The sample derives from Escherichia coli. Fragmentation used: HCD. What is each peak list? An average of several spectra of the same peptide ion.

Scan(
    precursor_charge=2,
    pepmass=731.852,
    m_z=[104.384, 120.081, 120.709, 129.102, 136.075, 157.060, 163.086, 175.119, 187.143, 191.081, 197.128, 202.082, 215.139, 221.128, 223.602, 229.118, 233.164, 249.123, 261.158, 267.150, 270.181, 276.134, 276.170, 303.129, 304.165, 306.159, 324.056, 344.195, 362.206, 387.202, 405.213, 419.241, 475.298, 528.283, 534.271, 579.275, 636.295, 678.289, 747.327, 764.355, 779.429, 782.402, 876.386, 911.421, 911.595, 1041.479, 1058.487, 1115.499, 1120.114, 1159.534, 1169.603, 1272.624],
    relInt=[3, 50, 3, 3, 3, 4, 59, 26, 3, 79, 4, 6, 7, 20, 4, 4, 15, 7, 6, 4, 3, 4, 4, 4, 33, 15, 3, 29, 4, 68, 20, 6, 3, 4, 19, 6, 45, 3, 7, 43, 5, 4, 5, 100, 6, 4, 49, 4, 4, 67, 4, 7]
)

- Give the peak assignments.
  {"175.119": "y1", "306.159": "y2", "419.241": "y3", "579.275": "y4", "636.295": "y5", "764.355": "y6", "911.421": "y7", "1058.487": "y8", "1159.534": "y9", "1272.624": "y10", "191.081": "b1", "304.165": "b2", "405.213": "b3", "747.327": "y6-NH3", "387.202": "b3-H2O", "534.271": "b4-H2O", "163.086": "a1", "276.170": "a2", "187.143": "internal IT-CO", "197.128": "internal IT-H2O", "215.139": "internal IT", "221.128": "internal TF-CO", "249.123": "internal TF", "276.134": "internal FQ", "344.195": "internal ITF-H2O", "362.206": "internal ITF", "120.081": "immonium F"}

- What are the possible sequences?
  (+43.01)-FITFFQGC(+57.02)LMR (confident, 99%)

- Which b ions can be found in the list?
  b1, b2 and b3.